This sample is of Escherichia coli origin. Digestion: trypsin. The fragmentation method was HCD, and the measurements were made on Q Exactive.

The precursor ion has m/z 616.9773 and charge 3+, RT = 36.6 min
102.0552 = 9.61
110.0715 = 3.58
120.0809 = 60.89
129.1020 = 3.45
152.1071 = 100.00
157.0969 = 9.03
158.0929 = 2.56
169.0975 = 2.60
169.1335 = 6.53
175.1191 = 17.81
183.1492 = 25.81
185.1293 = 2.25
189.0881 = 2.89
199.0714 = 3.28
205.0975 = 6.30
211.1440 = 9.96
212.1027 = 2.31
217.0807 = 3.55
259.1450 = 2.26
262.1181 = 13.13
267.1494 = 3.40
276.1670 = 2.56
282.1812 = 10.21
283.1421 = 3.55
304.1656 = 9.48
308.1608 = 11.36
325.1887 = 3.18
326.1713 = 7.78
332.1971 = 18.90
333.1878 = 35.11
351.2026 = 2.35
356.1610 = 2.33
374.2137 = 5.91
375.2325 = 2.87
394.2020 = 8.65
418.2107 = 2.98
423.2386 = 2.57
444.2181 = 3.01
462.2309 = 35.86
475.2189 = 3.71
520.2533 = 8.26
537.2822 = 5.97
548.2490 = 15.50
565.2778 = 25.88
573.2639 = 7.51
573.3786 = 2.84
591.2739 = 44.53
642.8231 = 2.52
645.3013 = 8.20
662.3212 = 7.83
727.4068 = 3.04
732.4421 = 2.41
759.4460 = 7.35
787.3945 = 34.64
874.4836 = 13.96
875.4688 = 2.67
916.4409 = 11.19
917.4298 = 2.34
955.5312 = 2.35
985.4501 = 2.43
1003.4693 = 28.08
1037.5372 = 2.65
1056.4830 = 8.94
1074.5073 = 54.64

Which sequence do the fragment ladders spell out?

The neutral mass is 1847.910 Da for the 3+ precursor at m/z 616.9773.

y-ion ladder, read starting at the C-terminus, from H2O plus a proton (19.018):
y1 175.1191: +156.1013 = R
y2 276.1670: +101.0479 = T
y3 333.1878: +57.0208 = G
y4 462.2309: +129.0431 = E
y5 591.2739: +129.0430 = E
y? 787.3945: +196.1206 = a mass that would fit P + V
y? 916.4409: +129.0464 = E
y? 1003.4693: +87.0284 = S
y? 1074.5073: +71.0380 = A
The gap from the last y ion to the whole peptide (MH+) is 774.41, which corresponds to a stretch of undetermined residues

Series: b; read from: N-terminus; start: a proton (1.007):
b? 157.0969: +156.0896 = a mass that would fit R, or G + V
b? 304.1656: +147.0687 = F
b? 565.2778: +261.1122 = a mass that would fit F + N

Joining the ladders at b 565.2778 and y 1074.5073: 210.14 = a mass that would fit L/I + P

Together the steps give (156.0896 Da)F(261.1122 Da)(210.14 Da)ASE(196.1206 Da)EEGTR, with each open stretch written as its mass.

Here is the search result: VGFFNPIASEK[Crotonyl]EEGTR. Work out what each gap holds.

VG accounts for the 156.0896 gap (calc. 156.090).
FN accounts for the 261.1122 gap (calc. 261.111).
PI accounts for the 210.14 gap (calc. 210.137).
K[Crotonyl] accounts for the 196.1206 gap (calc. 196.121).
Whole peptide: calculated 1847.905 Da, measured 1847.910.

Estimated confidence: very strong
Peak labels:
  120.0809 immonium F
  1074.5073 y9+
  591.2739 y5+
  462.2309 y4+
  333.1878 y3+
  787.3945 y6+
  1003.4693 y8+
  565.2778 b5+
  183.1492 internal PI-CO
  175.1191 y1+
  548.2490 b5-NH3+
  262.1181 internal FN
  308.1608 internal EK[Crotonyl]-H2O
  916.4409 y7+
  282.1812 internal PIA
  211.1440 internal PI
  102.0552 immonium E
  304.1656 b3+
  157.0969 b2+
  394.2020 y6++
  645.3013 b6-NH3+
  326.1713 internal EK[Crotonyl]
  573.2639 y5-H2O+
  205.0975 internal GF
  537.2822 a5+
  217.0807 internal SE
  129.1020 a2+
  199.0714 internal SE-H2O
  325.1887 internal NPI
  444.2181 y4-H2O+
  189.0881 internal SE-CO
  158.0929 y1-NH3+
  276.1670 y2+
  642.8231 y11++
  985.4501 y8-H2O+
  212.1027 internal NP
  185.1293 internal IA